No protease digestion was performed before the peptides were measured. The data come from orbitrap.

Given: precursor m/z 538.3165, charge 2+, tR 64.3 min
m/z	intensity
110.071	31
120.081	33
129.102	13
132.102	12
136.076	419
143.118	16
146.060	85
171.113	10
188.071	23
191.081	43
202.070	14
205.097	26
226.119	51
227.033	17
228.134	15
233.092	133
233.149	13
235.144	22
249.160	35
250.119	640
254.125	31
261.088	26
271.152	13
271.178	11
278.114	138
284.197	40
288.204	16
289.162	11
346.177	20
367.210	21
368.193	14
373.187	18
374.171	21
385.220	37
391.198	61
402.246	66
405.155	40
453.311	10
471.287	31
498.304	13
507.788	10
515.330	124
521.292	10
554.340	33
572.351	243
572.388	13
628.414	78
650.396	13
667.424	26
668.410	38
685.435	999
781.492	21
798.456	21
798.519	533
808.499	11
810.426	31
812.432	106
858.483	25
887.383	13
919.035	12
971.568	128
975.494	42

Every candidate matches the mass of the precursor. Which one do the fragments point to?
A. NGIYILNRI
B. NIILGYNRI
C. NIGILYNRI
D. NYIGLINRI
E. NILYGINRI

Answer: D
b and y ions matched to peaks: 5 for A, 4 for B, 4 for C, 9 for D and 6 for E.

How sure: 99%
Labelled peaks:
* 132.102 = y1
* 288.204 = y2
* 402.246 = y3
* 515.330 = y4
* 628.414 = y5
* 685.435 = y6
* 798.519 = y7
* 278.114 = b2
* 391.198 = b3
* 271.178 = y2-NH3
* 385.220 = y3-NH3
* 498.304 = y4-NH3
* 668.410 = y6-NH3
* 781.492 = y7-NH3
* 261.088 = b2-NH3
* 373.187 = b3-H2O
* 374.171 = b3-NH3
* 250.119 = a2
* 143.118 = internal-IG-CO
* 171.113 = internal-IG
* 228.134 = internal-IN
* 271.152 = internal-NR
* 284.197 = internal-IGL
* 136.076 = Imm-Y